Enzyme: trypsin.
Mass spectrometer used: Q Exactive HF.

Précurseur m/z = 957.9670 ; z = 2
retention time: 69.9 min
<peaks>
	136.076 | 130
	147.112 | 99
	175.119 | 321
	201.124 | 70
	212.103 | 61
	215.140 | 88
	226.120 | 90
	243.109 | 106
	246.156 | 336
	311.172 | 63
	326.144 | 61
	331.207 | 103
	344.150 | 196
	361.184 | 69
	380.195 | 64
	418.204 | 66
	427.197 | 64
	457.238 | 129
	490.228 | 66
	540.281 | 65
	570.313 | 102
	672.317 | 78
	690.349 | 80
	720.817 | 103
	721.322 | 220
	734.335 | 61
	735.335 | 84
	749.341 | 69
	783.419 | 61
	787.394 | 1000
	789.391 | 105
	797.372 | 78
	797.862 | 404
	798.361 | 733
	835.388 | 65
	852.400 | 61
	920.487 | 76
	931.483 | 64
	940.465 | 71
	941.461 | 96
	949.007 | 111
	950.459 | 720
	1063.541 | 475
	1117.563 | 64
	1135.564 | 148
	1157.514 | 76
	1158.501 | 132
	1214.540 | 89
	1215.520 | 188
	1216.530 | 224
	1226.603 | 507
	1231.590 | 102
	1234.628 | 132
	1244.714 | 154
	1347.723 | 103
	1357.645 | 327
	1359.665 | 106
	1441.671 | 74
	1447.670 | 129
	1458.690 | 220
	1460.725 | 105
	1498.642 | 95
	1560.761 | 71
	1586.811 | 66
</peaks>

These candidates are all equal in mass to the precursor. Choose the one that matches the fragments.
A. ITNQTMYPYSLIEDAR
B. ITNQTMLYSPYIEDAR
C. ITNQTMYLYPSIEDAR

C. Match counts for b and y ions: 11 for A, 10 for B and 14 for C.

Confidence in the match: 0.99
Ion assignments:
- Imm-Y, 136.076
- y1, 175.119
- internal SI, 201.124
- b2, 215.140
- internal NQ, 243.109
- y2, 246.156
- b3-18, 311.172
- y3, 361.184
- b4, 457.238
- y4, 490.228
- b5-18, 540.281
- y6, 690.349
- y7, 787.394
- b7, 852.400
- y8, 950.459
- y9, 1063.541
- y10, 1226.603
- y11, 1357.645
- y12-17, 1441.671
- y12, 1458.690